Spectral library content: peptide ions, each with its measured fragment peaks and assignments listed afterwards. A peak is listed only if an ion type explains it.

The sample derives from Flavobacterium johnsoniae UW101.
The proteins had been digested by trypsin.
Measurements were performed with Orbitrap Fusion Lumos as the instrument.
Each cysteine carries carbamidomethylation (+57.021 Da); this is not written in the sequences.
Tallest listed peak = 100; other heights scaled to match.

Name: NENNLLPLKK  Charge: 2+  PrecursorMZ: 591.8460
129.102   40 [y1-H2O];
130.085   9 [y1-NH3];
147.113   24 [y1];
211.144   14 [internal-LP];
216.097   23 [a2];
226.082   12 [b2-H2O];
244.092   36 [b2];
257.197   7 [y2-H2O];
275.207   20 [y2];
339.239   24 [internal-PLK];
358.135   8 [b3];
470.305   10 [y8^2+];
485.345   100 [y4];
568.235   8 [b5-NH3];
583.330   11 [p-NH3^2+];
585.262   22 [b5];
598.428   25 [y5];
711.513   16 [y6];
825.559   22 [y7];
922.578   17 [y8-NH3];
939.598   47 [y8]
Est. probability: 99%